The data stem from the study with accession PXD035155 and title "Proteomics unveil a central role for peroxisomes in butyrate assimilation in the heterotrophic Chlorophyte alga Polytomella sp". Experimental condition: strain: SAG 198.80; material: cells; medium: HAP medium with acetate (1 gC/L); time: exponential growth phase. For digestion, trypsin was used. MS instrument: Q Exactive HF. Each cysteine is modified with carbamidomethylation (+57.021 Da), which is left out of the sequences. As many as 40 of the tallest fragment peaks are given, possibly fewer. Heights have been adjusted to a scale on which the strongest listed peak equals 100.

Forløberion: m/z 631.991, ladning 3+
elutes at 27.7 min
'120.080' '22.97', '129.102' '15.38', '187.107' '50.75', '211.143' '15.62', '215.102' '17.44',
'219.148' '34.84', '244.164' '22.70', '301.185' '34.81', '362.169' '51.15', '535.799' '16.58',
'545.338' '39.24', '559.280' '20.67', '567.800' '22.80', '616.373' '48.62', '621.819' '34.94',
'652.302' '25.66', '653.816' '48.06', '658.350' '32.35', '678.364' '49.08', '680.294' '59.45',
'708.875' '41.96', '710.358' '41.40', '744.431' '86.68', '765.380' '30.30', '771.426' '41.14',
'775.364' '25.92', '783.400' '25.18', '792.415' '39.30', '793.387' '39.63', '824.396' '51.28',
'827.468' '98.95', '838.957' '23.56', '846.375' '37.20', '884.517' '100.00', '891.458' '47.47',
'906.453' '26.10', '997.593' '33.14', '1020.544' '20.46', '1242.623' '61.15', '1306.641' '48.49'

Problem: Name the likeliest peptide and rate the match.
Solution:
1. FVDLIGDDKM(ox)QAAVTVR, 0.99

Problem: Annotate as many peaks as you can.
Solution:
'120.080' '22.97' imm F, '129.102' '15.38' ?, '187.107' '50.75' ?, '211.143' '15.62' ?, '215.102' '17.44' ?,
'219.148' '34.84' a2, '244.164' '22.70' ?, '301.185' '34.81' ?, '362.169' '51.15' b3, '535.799' '16.58' y10-64^2,
'545.338' '39.24' y5, '559.280' '20.67' y10-17^2, '567.800' '22.80' y10^2, '616.373' '48.62' y6, '621.819' '34.94' y12-64^2,
'652.302' '25.66' ?, '653.816' '48.06' y12^2, '658.350' '32.35' ?, '678.364' '49.08' y13-64^2, '680.294' '59.45' ?,
'708.875' '41.96' ?, '710.358' '41.40' y13^2, '744.431' '86.68' y7, '765.380' '30.30' ?, '771.426' '41.14' ?,
'775.364' '25.92' ?, '783.400' '25.18' ?, '792.415' '39.30' ?, '793.387' '39.63' ?, '824.396' '51.28' ?,
'827.468' '98.95' y8-64, '838.957' '23.56' ?, '846.375' '37.20' ?, '884.517' '100.00' ?, '891.458' '47.47' y8,
'906.453' '26.10' ?, '997.593' '33.14' ?, '1020.544' '20.46' ?, '1242.623' '61.15' ?, '1306.641' '48.49' y12
Further peaks fit a co-eluting peptide: DVLEQDGHILIVNSNPK (3+, m/z 631.00): b2 215.102, y2 244.164, y6 658.350, y7 771.426, y8 884.517, y9 997.593